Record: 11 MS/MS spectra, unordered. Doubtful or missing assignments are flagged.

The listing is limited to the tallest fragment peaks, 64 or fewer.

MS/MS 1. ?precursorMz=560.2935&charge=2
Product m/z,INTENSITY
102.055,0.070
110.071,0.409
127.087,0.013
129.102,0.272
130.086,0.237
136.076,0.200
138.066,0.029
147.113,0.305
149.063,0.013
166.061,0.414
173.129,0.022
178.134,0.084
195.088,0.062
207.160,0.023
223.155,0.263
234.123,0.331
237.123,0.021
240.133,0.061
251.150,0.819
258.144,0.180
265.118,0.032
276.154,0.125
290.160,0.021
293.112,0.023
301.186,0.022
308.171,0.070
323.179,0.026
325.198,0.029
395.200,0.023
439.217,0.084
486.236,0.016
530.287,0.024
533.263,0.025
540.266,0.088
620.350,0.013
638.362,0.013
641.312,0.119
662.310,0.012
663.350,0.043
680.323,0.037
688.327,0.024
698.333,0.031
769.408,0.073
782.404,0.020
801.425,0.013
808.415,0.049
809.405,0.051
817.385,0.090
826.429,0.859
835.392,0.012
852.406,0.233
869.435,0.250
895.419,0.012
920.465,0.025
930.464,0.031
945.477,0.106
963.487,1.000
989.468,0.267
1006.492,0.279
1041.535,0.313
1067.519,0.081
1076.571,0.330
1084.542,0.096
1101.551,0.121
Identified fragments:
* 147.113 = y1
* 276.154 = y2
* 439.217 = y3
* 540.266 = y4
* 641.312 = y5
* 769.408 = y6
* 826.429 = y7
* 963.487 = y8
* 130.086 = y1-NH3
* 258.144 = y2-H2O
* 808.415 = y7-H2O
* 809.405 = y7-NH3
* 945.477 = y8-H2O
* 663.350 = b6-H2O
* 129.102 = a1
* 323.179 = a3
* 195.088 = internal HG
* 237.123 = internal TY-CO
* 265.118 = internal TY
* 293.112 = internal YE
* 102.055 = imm. E
* 110.071 = imm. H
* 136.076 = imm. Y
Assignment: (carb)-LHGKTTYEK 45%; else LHGK(carb)TTYEK 40%
From protein: Lactotransferrin (LTF, P02788)

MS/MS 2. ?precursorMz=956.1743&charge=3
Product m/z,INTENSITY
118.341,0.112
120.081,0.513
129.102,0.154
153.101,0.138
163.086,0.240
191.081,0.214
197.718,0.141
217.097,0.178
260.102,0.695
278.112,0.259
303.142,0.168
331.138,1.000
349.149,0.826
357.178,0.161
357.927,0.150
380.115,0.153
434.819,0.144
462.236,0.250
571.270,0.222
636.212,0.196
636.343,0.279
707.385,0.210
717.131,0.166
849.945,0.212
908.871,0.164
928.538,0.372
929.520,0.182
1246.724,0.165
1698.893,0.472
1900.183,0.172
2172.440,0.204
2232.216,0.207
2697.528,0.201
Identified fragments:
* 928.538 = y8
* 1698.893 = y15
* 849.945 = y15^2
* 191.081 = b1
* 278.112 = b2
* 349.149 = b3
* 462.236 = b4
* 129.102 = y1-H2O
* 260.102 = b2-H2O
* 331.138 = b3-H2O
* 163.086 = a1
* 120.081 = imm. F
Assignment: (carb)-FSAIASQLVHAPPMQLGFPSLHSFIK 40%; else something else 60%

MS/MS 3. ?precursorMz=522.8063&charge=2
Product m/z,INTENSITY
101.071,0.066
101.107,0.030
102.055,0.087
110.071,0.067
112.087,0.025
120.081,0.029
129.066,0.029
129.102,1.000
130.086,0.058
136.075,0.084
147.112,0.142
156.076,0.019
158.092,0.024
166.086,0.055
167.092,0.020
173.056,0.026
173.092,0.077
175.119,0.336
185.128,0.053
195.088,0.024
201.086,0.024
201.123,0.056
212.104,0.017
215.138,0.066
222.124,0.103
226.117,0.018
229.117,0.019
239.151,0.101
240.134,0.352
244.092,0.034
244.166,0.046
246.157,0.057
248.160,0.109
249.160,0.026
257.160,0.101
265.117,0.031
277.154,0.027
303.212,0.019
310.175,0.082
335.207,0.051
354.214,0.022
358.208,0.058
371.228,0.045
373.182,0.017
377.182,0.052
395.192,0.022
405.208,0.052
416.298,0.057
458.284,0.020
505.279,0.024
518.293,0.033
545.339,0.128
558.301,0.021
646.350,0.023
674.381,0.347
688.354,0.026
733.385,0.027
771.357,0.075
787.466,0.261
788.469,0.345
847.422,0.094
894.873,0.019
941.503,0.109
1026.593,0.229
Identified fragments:
* 175.119 = y1
* 303.212 = y2
* 416.298 = y3
* 545.339 = y4
* 674.381 = y5
* 787.466 = y6
* 458.284 = y7^2
* 371.228 = b3
* 158.092 = y1-NH3
* 240.134 = b2-H2O
* 102.055 = a1
* 101.107 = imm. K
* 112.087 = imm. R-NH3
Assignment: EKLEELKR 90%

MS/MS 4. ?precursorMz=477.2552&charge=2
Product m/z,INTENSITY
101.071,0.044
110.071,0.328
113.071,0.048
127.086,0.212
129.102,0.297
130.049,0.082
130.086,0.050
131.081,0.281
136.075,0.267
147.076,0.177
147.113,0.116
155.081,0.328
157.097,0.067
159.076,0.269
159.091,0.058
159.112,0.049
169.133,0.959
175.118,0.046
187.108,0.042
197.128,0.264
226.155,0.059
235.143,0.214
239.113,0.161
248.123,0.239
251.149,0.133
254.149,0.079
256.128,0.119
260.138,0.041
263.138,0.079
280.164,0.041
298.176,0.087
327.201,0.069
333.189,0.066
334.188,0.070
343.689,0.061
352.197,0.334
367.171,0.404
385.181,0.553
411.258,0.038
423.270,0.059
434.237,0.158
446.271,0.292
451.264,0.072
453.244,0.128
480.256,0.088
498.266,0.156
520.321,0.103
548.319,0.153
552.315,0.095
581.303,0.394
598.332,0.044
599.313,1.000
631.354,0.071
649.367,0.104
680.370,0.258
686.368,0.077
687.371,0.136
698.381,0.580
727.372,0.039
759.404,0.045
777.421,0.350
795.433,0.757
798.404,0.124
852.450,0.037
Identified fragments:
* 147.076 = y1
* 248.123 = y2
* 385.181 = y3
* 498.266 = y4
* 599.313 = y5
* 698.381 = y6
* 795.433 = y7
* 852.450 = y8
* 159.076 = b2
* 256.128 = b3
* 130.049 = y1-NH3
* 367.171 = y3-H2O
* 480.256 = y4-H2O
* 581.303 = y5-H2O
* 680.370 = y6-H2O
* 777.421 = y7-H2O
* 131.081 = a2
* 127.086 = internal GP-CO
* 155.081 = internal GP
* 169.133 = internal PV-CO
* 197.128 = internal PV
* 239.113 = internal HT
* 251.149 = internal LH
* 254.149 = internal GPV
* 280.164 = internal PVT-H2O
* 298.176 = internal PVT
* 334.188 = internal TLH-H2O
* 352.197 = internal TLH
* 411.258 = internal PVTL
* 451.264 = internal VTLH
* 453.244 = internal TLHT
* 548.319 = internal PVTLH
* 649.367 = internal PVTLHT
* 101.071 = imm. Q
* 110.071 = imm. H
Assignment: TGPVTLHTQ 99%
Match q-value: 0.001
From protein: RNA 3'-terminal phosphate cyclase (RTCA, O00442)

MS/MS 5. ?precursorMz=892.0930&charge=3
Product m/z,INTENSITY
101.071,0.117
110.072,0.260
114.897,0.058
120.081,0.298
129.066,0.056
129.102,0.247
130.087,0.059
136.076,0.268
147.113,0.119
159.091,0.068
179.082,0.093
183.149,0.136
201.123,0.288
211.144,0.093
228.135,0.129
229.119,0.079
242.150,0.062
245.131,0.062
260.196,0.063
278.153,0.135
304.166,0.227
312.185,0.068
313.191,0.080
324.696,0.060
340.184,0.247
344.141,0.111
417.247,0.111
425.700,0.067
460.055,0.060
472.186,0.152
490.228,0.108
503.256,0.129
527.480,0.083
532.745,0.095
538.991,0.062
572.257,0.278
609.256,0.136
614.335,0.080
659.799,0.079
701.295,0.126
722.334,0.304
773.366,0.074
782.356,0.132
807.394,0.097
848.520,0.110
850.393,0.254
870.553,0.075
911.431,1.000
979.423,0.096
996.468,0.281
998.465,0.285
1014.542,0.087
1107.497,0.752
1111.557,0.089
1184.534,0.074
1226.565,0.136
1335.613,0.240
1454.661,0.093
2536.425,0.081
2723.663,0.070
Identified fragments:
* 147.113 = y1
* 278.153 = y2
* 572.257 = y4
* 701.295 = y5
* 911.431 = y7
* 998.465 = y8
* 1111.557 = y9
* 1226.565 = y10
* 344.141 = b2
* 472.186 = b3
* 609.256 = b4
* 722.334 = b5
* 850.393 = b6
* 425.700 = b6^2
* 979.423 = b7
* 490.228 = b7^2
* 1107.497 = b8
* 1335.613 = b10
* 782.356 = b12^2
* 129.102 = y1-H2O
* 130.087 = y1-NH3
* 659.799 = b10-NH3^2
* 773.366 = b12-H2O^2
* 179.082 = a1
* 183.149 = internal PL-CO
* 201.123 = internal LS
* 211.144 = internal PL
* 229.119 = internal LD
* 242.150 = internal LQ
* 340.184 = internal PLE
* 101.071 = imm. Q
* 110.072 = imm. H
* 136.076 = imm. Y
Assignment: (carb)-YHQHLQEQLDLDLSPLEYMMK 90%
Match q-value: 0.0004
From protein: ATP-binding cassette sub-family F member 2 (ABCF2, Q9UG63)

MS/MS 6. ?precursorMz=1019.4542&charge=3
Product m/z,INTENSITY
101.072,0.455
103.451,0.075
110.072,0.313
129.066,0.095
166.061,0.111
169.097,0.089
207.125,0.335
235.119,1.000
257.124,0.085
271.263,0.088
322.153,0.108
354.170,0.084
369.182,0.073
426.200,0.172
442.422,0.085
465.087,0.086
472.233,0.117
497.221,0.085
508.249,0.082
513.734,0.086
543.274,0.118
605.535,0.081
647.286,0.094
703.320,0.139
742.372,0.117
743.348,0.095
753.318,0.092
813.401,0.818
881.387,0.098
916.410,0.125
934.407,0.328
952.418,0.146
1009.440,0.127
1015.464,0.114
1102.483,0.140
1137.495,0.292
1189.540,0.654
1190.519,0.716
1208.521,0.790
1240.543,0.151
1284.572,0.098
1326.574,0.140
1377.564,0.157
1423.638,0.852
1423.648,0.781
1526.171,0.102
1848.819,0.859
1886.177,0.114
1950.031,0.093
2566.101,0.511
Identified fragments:
* 472.233 = y4
* 543.274 = y5
* 742.372 = y7
* 813.401 = y8
* 1015.464 = y10
* 1102.483 = y11
* 1189.540 = y12
* 1326.574 = y13
* 1423.638 = y14
* 1848.819 = y18
* 2566.101 = y26
* 129.066 = b2
* 257.124 = b3
* 354.170 = b4
* 1009.440 = b11
* 1137.495 = b12
* 1208.521 = b13
* 934.407 = b19^2
* 703.320 = y14-H2O^2
* 916.410 = y18-NH3^2
* 647.286 = b7-H2O
* 1190.519 = b13-H2O
* 1284.572 = b27-NH3^2
* 101.072 = a2
* 169.097 = internal AP
* 207.125 = internal PH-CO
* 235.119 = internal PH
* 322.153 = internal PHS
* 426.200 = internal PAEQ
* 110.072 = imm. H
Assignment: AGQPHSSSDAAQAPAEQPHSSSDAAQAPCPR 99%
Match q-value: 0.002
From protein: DNA-3-methyladenine glycosylase (MPG, P29372)

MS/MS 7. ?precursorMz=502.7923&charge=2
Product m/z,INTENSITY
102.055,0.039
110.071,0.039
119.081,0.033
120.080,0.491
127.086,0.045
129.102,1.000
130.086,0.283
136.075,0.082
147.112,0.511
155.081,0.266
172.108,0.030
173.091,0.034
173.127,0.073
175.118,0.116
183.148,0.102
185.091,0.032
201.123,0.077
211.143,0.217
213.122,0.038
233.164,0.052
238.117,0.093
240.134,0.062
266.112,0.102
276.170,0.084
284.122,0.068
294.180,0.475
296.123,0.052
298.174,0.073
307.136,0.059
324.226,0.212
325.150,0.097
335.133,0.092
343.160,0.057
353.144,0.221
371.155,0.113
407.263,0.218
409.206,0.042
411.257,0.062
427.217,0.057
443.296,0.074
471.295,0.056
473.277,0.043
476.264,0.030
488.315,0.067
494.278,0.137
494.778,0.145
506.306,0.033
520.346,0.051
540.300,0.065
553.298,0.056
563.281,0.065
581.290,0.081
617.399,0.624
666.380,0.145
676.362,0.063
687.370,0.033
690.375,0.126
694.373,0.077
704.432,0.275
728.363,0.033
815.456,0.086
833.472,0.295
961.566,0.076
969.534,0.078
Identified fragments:
* 147.112 = y1
* 294.180 = y2
* 407.263 = y3
* 520.346 = y4
* 617.399 = y5
* 704.432 = y6
* 833.472 = y7
* 172.108 = b1
* 129.102 = y1-H2O
* 130.086 = y1-NH3
* 276.170 = y2-H2O
* 815.456 = y7-H2O
* 284.122 = b2-NH3
* 371.155 = b3-NH3
* 581.290 = b5-NH3
* 694.373 = b6-NH3
* 494.278 = p-NH3^2
* 183.148 = internal PL-CO
* 185.091 = internal SP
* 211.143 = internal PL
* 298.174 = internal SPL
* 324.226 = internal PLL
* 411.257 = internal SPLL
* 427.217 = internal ESPL
* 471.295 = internal PLLF
* 102.055 = imm. E
* 120.080 = imm. F
* 494.778 = p-NH3^2 M+1
Assignment: (carb)-KESPLLFK 90%
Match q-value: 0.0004
From protein: Moesin (MSN, P26038)

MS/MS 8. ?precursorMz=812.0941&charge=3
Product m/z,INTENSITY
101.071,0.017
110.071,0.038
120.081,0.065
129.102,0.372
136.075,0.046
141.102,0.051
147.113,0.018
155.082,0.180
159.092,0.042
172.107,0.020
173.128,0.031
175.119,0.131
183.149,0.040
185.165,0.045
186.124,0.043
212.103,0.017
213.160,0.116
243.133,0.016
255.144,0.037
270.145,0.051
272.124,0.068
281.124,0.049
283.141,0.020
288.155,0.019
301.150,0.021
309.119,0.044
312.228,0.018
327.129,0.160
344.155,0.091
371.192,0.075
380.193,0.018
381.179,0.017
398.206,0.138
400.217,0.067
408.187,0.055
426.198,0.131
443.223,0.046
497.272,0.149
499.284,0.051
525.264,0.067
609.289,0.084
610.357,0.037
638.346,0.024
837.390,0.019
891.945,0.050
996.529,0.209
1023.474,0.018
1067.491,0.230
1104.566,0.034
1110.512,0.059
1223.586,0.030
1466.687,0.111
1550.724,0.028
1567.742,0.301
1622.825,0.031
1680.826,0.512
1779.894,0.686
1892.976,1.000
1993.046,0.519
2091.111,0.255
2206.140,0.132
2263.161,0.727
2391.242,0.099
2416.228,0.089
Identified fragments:
* 175.119 = y1
* 1067.491 = y10
* 1223.586 = y11
* 1466.687 = y13
* 1567.742 = y14
* 1680.826 = y15
* 1779.894 = y16
* 1892.976 = y17
* 996.529 = y18^2
* 2091.111 = y19
* 2206.140 = y20
* 2263.161 = y21
* 172.107 = b1
* 344.155 = b3
* 443.223 = b4
* 1550.724 = y14-NH3
* 212.103 = b2-NH3
* 327.129 = b3-NH3
* 426.198 = b4-NH3
* 525.264 = b5-NH3
* 638.346 = b6-NH3
* 155.082 = internal PG
* 185.165 = internal VI-CO
* 213.160 = internal VI
* 272.124 = internal GDV
* 312.228 = internal VVI
* 371.192 = internal GDVV
* 120.081 = imm. F
* 159.092 = imm. W
Assignment: (carb)-KGDVVIVLTGWRPGSGFTNTMR 85%; else something else 15%
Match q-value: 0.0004
From protein: Pyruvate kinase PKM (PKM, P14618)

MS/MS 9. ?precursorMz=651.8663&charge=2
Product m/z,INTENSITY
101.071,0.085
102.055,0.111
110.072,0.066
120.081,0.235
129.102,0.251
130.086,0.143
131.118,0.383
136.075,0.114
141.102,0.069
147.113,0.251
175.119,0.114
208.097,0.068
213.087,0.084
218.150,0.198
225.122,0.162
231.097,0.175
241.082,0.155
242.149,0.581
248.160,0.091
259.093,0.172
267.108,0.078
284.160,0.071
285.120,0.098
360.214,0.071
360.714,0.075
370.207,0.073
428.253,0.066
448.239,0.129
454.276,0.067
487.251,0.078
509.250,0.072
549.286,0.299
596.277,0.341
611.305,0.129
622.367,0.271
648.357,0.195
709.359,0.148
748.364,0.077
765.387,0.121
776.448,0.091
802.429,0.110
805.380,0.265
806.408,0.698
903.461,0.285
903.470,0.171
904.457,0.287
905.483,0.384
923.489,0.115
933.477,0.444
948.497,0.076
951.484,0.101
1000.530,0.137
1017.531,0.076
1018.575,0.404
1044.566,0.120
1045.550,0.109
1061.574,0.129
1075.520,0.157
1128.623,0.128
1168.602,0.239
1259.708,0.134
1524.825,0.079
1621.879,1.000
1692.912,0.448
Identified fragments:
* 147.113 = y1
* 218.150 = y2
* 448.239 = y4
* 549.286 = y5
* 648.357 = y6
* 948.497 = y8
* 1061.574 = y9
* 242.149 = b2
* 428.253 = b7^2
* 129.102 = y1-H2O
* 130.086 = y1-NH3
* 802.429 = y7-NH3
* 225.122 = b2-NH3
* 101.071 = imm. Q
* 102.055 = imm. E
Assignment: LQLEK(carb)VTTEAK 75%; else (carb)-LQLEKVTTEAK 10%; else something else 15%

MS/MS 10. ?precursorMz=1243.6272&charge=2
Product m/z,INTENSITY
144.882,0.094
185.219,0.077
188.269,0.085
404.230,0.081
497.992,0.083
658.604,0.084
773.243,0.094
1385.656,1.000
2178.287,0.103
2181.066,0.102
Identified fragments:
* 404.230 = y3
* 1385.656 = y12
Assignment: EEAVQ(deam)FLLGLPPGEEMELVTQR 40%; else something else 60%

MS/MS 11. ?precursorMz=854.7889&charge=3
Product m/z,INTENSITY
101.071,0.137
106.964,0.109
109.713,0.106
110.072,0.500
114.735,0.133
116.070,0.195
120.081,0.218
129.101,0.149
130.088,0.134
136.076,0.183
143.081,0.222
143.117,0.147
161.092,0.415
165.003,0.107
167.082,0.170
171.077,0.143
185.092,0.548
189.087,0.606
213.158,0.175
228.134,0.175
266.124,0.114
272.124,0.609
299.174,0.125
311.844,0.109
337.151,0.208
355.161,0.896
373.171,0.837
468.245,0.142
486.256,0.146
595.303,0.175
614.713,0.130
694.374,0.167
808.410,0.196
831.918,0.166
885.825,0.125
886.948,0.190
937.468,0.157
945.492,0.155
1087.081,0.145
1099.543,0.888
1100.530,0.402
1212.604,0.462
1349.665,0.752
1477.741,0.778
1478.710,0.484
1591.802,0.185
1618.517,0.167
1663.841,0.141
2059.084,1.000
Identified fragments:
* 595.303 = y5
* 694.374 = y6
* 808.410 = y7
* 1099.543 = y9
* 1212.604 = y10
* 1349.665 = y11
* 1477.741 = y13
* 2059.084 = y19
* 189.087 = b2
* 886.948 = y16-NH3^2
* 171.077 = b2-H2O
* 272.124 = b3-H2O
* 373.171 = b4-H2O
* 486.256 = b5-H2O
* 161.092 = a2
* 213.158 = internal LV
* 228.134 = internal VQ
* 266.124 = internal GAH
* 299.174 = internal VQA
* 101.071 = imm. Q
* 110.072 = imm. H
* 120.081 = imm. F
* 136.076 = imm. Y
Assignment: STTTIGLVQALGAHLYQNVFACVR 90%
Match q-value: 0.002
From protein: C-1-tetrahydrofolate synthase, cytoplasmic (MTHFD1, P11586)

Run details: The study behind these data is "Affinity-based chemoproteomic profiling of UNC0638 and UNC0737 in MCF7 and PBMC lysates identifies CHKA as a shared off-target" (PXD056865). The sample was prepared from Homo sapiens. For digestion, trypsin was used. Run on Q Exactive. Multiply charged fragments may be listed at their singly charged m/z, since the data were charge-deconvoluted.